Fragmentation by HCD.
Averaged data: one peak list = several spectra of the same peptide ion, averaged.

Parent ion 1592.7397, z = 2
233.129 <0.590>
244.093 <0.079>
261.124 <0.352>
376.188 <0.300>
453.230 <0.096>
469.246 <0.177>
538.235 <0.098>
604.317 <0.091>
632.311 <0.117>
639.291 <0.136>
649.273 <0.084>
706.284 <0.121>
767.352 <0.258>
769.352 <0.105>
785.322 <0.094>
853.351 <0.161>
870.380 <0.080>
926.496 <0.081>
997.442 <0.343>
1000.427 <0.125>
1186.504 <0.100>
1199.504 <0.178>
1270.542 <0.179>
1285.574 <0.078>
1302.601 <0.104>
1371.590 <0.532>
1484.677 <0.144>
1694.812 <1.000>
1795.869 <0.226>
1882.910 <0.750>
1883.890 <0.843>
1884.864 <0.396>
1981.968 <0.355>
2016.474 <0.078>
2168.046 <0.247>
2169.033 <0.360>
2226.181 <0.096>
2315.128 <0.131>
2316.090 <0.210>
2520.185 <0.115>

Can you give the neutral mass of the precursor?
A neutral mass of 3183.465 Da follows from (m/z − 1.00728) × 2.

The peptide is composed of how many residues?
Peptide length = 28 residues.

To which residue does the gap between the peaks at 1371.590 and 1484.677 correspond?
The residue mass of leucine or isoleucine (L/I) is 113.084, which matches the gap of 113.087.

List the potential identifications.
FFNEQGFFWVSTPLITASDTEGAGEMFR (99%)

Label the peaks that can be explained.
y3 = 453.230 | y5 = 639.291 | y7 = 767.352 | y9 = 997.442 | y11 = 1199.504 | y12 = 1270.542 | y13 = 1371.590 | y14 = 1484.677 | y16 = 1694.812 | y17 = 1795.869 | y18 = 1882.910 | y19 = 1981.968 | y20 = 2168.046 | y21 = 2315.128 | b4 = 538.235 | b7 = 870.380 | b10 = 1302.601 | b5-NH3 = 649.273 | b6-NH3 = 706.284 | b7-NH3 = 853.351 | b8-NH3 = 1000.427 | b9-NH3 = 1186.504 | b10-NH3 = 1285.574 | int NE = 244.093 | y18 isotope = 1883.890 | y18 2nd isotope = 1884.864 | y20 isotope = 2169.033

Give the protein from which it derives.
Asparagine--tRNA ligase (asnS, P0A8M0), residues 151 to 178.